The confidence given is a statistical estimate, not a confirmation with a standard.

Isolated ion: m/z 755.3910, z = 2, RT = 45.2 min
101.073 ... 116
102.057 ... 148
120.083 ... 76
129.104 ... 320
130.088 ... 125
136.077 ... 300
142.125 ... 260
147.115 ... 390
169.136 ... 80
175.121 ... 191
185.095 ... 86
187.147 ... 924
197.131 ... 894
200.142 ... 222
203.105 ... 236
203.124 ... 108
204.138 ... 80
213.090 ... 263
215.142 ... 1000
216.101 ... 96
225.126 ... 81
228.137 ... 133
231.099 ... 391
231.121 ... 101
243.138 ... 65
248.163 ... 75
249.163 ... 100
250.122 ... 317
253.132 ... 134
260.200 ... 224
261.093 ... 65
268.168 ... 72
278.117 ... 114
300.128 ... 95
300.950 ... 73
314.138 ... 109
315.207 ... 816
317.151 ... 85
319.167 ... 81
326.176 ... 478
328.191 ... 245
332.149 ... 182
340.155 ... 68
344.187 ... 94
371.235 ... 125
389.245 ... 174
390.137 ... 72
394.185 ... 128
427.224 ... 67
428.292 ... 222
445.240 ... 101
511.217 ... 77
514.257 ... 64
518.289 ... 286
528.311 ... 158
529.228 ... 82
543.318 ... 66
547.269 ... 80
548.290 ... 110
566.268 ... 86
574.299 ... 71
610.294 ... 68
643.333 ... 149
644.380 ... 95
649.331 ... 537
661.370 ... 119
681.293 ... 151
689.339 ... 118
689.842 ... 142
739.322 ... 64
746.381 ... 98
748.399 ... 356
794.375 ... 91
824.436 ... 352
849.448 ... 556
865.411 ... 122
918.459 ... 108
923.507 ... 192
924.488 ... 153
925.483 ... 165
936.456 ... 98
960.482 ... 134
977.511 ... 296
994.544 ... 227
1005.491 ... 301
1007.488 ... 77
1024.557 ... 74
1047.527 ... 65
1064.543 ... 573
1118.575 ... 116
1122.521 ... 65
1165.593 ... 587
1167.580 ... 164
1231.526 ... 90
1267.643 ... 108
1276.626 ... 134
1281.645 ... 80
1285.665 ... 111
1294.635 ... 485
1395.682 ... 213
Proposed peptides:
1. ITETSQTVMEELK at M+1	90%
Monoisotopic mass: 1507.7440 Da
Backbone bonds with an ion: 12 of 12
Order not fixed by the main ion series: none
Assignments: 215.14 -> b2; 187.15 -> a2; 197.13 -> b2-H2O; 1165.59 -> y10; 1064.54 -> y9; 849.45 -> y7; 649.33 -> y5; 1294.64 -> y11; 326.18 -> b3-H2O; 231.10 -> int(TE); 147.12 -> y1; 748.40 -> y6; 129.10 -> y1-H2O; 977.51 -> y8; 518.29 -> y4; 213.09 -> int(TE-H2O); 203.11 -> int(TE-CO); 260.20 -> y2; 1395.68 -> y12; 332.15 -> int(TET); 389.25 -> y3; 102.06 -> imm E; 689.84 -> y12-H2O^2+ isotope; 960.48 -> y8-NH3; 1276.63 -> y11-H2O; 371.24 -> y3-H2O; 130.09 -> y1-NH3; 689.34 -> y12-H2O^2+; 101.07 -> imm Q; 314.14 -> int(TET-H2O); 203.12 -> int(VM-CO); 445.24 -> b4; 231.12 -> int(VM); 746.38 -> precursor-NH3^2+; 216.10 -> int(SQ); 344.19 -> b3; 317.15 -> int(TSQ); 225.13 -> int(EL-H2O); 390.14 -> int(MEE); 574.30 -> y10-H2O^2+; 427.22 -> b4-H2O; 243.14 -> int(EL); 261.09 -> int(ME); 514.26 -> b5-H2O

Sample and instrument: Recorded for this sample: material: bacterial cells; medium: meat simulation medium; time: exponential growth phase. The peptides result from digestion with trypsin. Note that the data were acquired on Q Exactive HF-X with HCD fragmentation.